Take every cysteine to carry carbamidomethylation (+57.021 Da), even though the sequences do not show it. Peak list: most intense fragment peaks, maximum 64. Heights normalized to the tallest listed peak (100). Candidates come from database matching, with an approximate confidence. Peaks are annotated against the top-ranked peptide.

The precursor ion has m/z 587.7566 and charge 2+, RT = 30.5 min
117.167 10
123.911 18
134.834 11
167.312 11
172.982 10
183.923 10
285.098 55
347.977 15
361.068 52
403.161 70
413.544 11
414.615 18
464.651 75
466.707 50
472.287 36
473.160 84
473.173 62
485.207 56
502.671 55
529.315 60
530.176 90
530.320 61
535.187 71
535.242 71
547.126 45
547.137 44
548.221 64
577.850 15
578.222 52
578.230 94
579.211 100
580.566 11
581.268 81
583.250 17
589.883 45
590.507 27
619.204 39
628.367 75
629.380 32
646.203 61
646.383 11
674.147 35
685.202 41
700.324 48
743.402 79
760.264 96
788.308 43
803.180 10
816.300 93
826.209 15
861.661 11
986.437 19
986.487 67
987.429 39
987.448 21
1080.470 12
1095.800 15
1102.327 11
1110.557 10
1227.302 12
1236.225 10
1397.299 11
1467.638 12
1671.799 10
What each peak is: {"y4": 472.287, "y8-NH3^2": 485.207, "y5": 529.315, "b4": 547.126, "y6": 628.367, "b5": 646.203, "b6-H2O": 685.202, "y7": 743.402, "a7": 788.308, "b7": 816.300, "y8": 986.437, "y8 M+1": 987.448}
Peptide matches: {"GMY(+79.97)DVGLPSR": "90%"}
Mods: phosphorylation on Y3
Formula: C47H76N13O18PS
Theoretical neutral mass: 1173.4890 Da
Mass error: +8.2 ppm
Explained intensity: 24%
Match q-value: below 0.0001
Protein match: UDP-N-acetylhexosamine pyrophosphorylase (UAP1, Q16222)
Protein positions: 123-132
Taxon: Homo sapiens
Neutral mass: 1173.499 Da
Residues the ladder does not order: G1-M2, P8-R10

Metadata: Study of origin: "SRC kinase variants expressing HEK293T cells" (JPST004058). Species: Homo sapiens. Lysate digested with EasyPep Mini kit; phosphopeptides enriched with High-Select TiO2 kit; LC-MS/MS. Protein digestion was performed with trypsin.